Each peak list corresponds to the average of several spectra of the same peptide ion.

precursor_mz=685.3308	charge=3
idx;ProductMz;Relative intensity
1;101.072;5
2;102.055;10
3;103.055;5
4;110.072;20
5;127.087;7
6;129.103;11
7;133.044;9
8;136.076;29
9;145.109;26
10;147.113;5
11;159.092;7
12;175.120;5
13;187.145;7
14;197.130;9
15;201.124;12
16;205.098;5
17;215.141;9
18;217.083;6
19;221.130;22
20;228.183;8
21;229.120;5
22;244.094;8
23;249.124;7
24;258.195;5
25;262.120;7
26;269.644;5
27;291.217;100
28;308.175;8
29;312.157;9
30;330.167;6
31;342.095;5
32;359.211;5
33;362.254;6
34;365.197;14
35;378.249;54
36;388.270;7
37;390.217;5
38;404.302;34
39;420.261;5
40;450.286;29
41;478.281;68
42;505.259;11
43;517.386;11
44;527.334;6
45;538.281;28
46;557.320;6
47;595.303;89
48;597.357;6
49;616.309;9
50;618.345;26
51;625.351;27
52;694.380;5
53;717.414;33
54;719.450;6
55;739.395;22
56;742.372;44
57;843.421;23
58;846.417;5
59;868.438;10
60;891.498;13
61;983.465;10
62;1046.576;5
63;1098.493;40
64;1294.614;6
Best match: (itraq4)-YGIFNEDDLTFGC(cam)SK(itraq4)
Estimated confidence: very strong, 99%
Other contenders: none
PTMs: an iTRAQ 4-plex tag on the N-terminus, carbamidomethylation on C13 and an iTRAQ 4-plex tag on K15; Theoretical neutral mass: 2052.9706 Da; Order taken from the database: none
Assignments:
mz,ion
102.055,immonium E
133.044,immonium C(cam)
136.076,immonium Y
145.109,whole tag
187.145,int LT-CO
197.130,int LT-H2O
201.124,int DL-CO
205.098,int FG
215.141,int LT
221.130,int TF-CO
229.120,int DL
244.094,int NE
249.124,int TF
262.120,int FN
269.644,y3²⁺
291.217,y1
308.175,b1
312.157,int DLT-H2O
330.167,int DLT
365.197,b2
378.249,y2
450.286,a3
478.281,b3
538.281,y3
595.303,y4
597.357,a4
625.351,b4
739.395,b5
742.372,y5
843.421,y6
868.438,b6
983.465,b7
1098.493,b8
1294.614,b10-H2O

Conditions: The biological source of the sample is Plasmodium falciparum. Fragmentation was done with HCD.